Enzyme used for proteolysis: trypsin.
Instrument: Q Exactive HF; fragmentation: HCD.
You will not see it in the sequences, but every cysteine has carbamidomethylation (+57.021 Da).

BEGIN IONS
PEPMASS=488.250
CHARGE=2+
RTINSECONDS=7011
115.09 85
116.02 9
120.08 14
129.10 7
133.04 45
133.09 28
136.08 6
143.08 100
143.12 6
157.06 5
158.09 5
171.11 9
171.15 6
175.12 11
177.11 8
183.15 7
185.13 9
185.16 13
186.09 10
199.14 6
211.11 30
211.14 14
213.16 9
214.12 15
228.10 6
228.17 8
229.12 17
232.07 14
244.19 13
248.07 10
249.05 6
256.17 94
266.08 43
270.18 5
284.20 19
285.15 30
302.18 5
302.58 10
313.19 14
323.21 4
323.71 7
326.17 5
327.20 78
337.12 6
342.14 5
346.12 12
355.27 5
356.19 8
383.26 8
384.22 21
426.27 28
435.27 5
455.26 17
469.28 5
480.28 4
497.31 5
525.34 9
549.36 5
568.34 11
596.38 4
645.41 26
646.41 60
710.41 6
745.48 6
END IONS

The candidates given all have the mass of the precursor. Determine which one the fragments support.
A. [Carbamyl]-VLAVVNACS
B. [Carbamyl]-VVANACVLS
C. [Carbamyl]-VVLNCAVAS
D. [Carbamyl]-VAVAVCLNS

Answer: A
The matched b and y ions number 8 for A, 2 for B, 2 for C and 4 for D.

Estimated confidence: probable, 90%
Peak assignments: 115.09 (a1+) | 133.04 (imm. C(cam)) | 143.08 (b1+) | 143.12 (internal-AV-CO) | 158.09 (internal-NA-CO) | 171.11 (internal-AV) | 171.15 (internal-VV-CO) | 185.13 (internal-LA) | 186.09 (internal-NA) | 199.14 (internal-VV) | 214.12 (internal-VN) | 228.17 (a2+) | 232.07 (internal-AC) | 248.07 (y2-H2O+) | 256.17 (b2+) | 266.08 (y2+) | 270.18 (internal-AVV) | 284.20 (internal-LAV) | 285.15 (internal-VNA) | 313.19 (internal-VVN) | 327.20 (b3+) | 337.12 (y3+) | 346.12 (internal-NAC) | 383.26 (internal-LAVV) | 384.22 (internal-AVVN) | 426.27 (b4+) | 525.34 (b5+) | 710.41 (b7+)